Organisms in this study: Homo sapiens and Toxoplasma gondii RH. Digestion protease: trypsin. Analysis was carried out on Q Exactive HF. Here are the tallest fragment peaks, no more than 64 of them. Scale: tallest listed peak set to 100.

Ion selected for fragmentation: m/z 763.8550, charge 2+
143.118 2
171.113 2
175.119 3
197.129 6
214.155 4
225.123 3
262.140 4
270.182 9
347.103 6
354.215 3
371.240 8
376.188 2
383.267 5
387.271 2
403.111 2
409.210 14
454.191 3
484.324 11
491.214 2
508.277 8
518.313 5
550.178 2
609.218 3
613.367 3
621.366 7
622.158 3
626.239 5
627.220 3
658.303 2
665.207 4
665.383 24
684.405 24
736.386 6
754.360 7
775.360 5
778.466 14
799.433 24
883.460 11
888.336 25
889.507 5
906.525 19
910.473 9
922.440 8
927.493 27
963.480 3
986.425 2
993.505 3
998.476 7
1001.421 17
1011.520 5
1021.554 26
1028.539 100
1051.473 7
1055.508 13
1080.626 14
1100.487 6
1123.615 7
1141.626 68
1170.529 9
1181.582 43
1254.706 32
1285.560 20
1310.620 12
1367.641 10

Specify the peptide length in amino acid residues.
The peptide has 13 residues.

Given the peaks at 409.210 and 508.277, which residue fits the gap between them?
The gap is 99.067, which matches valine (V), residue mass 99.068.

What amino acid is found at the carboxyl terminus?
Lysine, i.e. K.

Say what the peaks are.
262.14 [y2], 409.21 [y3], 508.28 [y4], 621.37 [y5], 736.39 [y6], 883.46 [y7], 998.48 [y8], 1055.51 [y9], 1170.53 [y10], 1285.56 [y11], 225.12 [b2-17], 454.19 [b4-18], 626.24 [b6-18], 627.22 [b6-17], 888.34 [b8-18], 1001.42 [b9-18], 1100.49 [b10-18], 214.16 [a2], 376.19 [internal-FDL], 403.11 [internal-DDGD], 491.21 [internal-DFDL]

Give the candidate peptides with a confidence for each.
#1 QLDDGDFDLVFDK | 0.99
Further peaks fit a co-eluting peptide: GIVLLTQDAELPVR (2+), giving 171.11 [b2], 175.12 [y1], 270.18 [b3], 371.24 [y3], 383.27 [b4], 484.32 [y4], 613.37 [y5], 684.41 [y6], 799.43 [y7], 927.49 [y8], 1028.54 [y9], 1141.63 [y10], 1254.71 [y11]